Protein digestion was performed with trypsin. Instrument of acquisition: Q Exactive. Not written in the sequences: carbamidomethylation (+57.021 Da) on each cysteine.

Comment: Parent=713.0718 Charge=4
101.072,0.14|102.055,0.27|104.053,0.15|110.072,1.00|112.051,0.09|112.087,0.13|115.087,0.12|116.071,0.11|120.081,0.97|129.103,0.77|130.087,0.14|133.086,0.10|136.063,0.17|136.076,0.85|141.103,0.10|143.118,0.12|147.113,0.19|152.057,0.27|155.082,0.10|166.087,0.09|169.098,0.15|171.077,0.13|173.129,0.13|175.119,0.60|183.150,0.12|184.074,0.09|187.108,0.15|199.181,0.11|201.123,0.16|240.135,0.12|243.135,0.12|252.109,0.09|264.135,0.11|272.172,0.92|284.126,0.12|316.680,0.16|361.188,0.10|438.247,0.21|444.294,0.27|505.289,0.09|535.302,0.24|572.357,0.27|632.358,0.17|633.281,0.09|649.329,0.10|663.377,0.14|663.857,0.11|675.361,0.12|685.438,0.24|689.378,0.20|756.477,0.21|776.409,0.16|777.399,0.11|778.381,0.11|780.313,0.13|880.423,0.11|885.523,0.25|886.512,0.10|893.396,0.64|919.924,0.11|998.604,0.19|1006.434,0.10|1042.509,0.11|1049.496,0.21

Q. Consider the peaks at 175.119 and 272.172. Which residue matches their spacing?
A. Taking the difference yields 97.053, in agreement with proline (P), residue mass 97.053.

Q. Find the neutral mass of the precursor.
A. 2848.258 Da, obtained as 4 × (m/z − 1.00728).

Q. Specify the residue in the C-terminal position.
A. It is arginine (R).

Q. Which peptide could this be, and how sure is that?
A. LSRYEEDVGYFNHVEHSGPPPS[+79.9663]PR - very high

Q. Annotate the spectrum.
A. 102.06 imm E, 110.07 imm H, 112.09 imm R-17, 120.08 imm F, 136.08 imm Y, 155.08 internal-GP, 173.13 a(2), 175.12 y(1), 201.12 b(2), 252.11 internal-NH, 272.17 y(2), 316.68 y(6)-98(2+), 438.25 y(4)-98, 535.30 y(5)-98, 632.36 y(6)-98, 633.28 y(5), 649.33 b(5), 689.38 y(7)-98, 776.41 y(8)-98, 778.38 b(6), 880.42 y(16)-98(2+), 893.40 b(7), 919.92 b(15)(2+), 1042.51 y(10)-98, 1049.50 b(9)

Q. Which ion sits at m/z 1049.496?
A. The ion b(9) gives the peak at m/z 1049.496; it corresponds to the first 9 residues (LSRYEEDVG), charge 1+.